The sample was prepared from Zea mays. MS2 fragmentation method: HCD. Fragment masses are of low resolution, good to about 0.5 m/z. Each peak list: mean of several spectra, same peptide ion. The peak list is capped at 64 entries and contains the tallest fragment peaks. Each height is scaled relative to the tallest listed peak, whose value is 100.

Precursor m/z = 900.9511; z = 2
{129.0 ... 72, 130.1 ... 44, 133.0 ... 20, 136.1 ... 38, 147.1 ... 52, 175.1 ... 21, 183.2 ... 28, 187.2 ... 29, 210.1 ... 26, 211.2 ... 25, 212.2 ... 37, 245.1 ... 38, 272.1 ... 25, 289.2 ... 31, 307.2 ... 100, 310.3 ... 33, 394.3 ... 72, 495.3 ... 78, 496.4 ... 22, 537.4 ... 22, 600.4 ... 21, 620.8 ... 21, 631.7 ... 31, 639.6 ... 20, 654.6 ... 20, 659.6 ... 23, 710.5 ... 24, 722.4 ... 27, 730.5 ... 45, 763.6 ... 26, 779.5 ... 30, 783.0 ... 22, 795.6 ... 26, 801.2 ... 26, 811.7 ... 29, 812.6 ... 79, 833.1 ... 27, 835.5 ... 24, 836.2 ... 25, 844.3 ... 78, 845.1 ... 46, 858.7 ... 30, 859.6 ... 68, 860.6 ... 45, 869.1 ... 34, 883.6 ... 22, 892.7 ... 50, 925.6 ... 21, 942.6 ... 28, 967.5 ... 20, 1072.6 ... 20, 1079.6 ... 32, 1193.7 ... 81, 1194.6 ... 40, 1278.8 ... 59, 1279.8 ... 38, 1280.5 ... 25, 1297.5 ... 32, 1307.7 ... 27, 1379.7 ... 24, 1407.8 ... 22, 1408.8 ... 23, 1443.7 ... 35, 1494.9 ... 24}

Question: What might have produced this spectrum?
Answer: LREIFAEYGNITSC[Carbamidomethyl]K
Confidence: confident

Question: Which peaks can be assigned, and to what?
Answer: 147.1: y1, 307.2: y2, 394.3: y3, 495.3: y4, 722.4: y6, 779.5: y7, 942.6: y8, 659.6: b5, 730.5: b6, 859.6: b7, 1079.6: b9, 1193.7: b10, 1407.8: b12, 1494.9: b13, 289.2: y2-H2O, 835.5: y14-H2O^2, 136.1: Y immonium, 496.4: y4 13C, 860.6: b7 13C, 1194.6: b10 13C, 1408.8: b12 13C

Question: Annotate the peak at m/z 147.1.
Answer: At m/z 147.1: y1, corresponding to the last residue (K), charge 1+.